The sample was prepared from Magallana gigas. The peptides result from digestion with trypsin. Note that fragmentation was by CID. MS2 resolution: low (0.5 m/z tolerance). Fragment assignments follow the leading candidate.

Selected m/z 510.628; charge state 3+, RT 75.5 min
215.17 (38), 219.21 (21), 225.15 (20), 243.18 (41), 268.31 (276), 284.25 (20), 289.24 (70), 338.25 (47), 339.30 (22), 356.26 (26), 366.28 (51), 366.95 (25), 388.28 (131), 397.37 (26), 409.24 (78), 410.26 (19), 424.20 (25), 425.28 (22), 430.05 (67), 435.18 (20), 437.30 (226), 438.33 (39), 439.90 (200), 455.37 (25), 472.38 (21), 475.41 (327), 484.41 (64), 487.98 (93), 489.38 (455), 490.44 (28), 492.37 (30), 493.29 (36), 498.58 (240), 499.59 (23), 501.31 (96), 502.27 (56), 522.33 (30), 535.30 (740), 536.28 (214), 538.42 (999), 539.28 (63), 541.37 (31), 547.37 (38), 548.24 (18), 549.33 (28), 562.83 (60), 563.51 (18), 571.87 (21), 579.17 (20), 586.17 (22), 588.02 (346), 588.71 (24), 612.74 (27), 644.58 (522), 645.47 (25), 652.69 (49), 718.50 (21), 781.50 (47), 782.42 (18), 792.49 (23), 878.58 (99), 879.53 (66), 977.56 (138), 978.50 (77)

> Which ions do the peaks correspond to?
y2 +NR (289.24), y3 +V (388.28), y4 +F (535.30), y4^2 (268.31), y6^2 +PV (366.28), y8^2 +KD (487.98), y9^2 +T (538.42), y10^2 +V (588.02), y11^2 +L (644.58), b2 +EI (243.18), b3 +L (356.26), b4 +V (455.37), b9^2 (498.58), b10^2 +F (571.87), b2-18 (225.15), b3-18 (338.25), b4-18 (437.30), b8-18 (878.58), b8-18^2 (439.90), b9-18 (977.56), b9-18^2 (489.38), a2 (215.17), b4-18 iso1 (438.33), y4 iso1 (536.28), b9-18 iso1 (978.50)

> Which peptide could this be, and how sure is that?
EILVTKDPVFVNR (high)

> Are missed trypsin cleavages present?
The enzyme failed to cut after K6, giving a count of 1.

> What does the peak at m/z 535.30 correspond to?
At m/z 535.30: y4, corresponding to the last 4 residues (FVNR), charge 1+.